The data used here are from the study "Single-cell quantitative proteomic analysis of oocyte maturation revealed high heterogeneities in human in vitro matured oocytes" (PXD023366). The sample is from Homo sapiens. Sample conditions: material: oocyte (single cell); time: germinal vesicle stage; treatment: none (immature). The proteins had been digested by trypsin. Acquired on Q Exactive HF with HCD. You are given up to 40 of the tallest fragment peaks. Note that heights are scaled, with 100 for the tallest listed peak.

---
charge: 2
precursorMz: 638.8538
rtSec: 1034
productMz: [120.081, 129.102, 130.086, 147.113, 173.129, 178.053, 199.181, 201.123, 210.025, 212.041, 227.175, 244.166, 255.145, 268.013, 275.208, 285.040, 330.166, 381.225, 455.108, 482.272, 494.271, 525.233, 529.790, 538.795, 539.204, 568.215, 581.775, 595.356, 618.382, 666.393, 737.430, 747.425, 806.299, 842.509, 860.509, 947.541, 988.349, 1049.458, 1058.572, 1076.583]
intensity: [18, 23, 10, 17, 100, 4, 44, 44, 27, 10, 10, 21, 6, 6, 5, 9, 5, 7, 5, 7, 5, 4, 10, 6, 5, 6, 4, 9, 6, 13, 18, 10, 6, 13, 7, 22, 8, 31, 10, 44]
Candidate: TVESLEETLKK [99%]
PTMs: none
Molecular formula: C55H97N13O21
Monoisotopic mass: 1275.6922 Da
Share of listed intensity explained: 52%
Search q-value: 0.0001
Protein match: Prostaglandin reductase 1 (PTGR1, Q14914)
Order not shown by the fragments: T1-V2, E7-L9
Annotation: y_1-H2O (129.102), y_1-NH3 (130.086), y_1 (147.113), a_2 (173.129), b_2 (201.123), y_2 (275.208), b_3 (330.166), y_9-H2O++ (529.790), y_9++ (538.795), y_5 (618.382), y_6 (747.425), y_7 (860.509), y_8 (947.541), y_9-H2O (1058.572), y_9 (1076.583)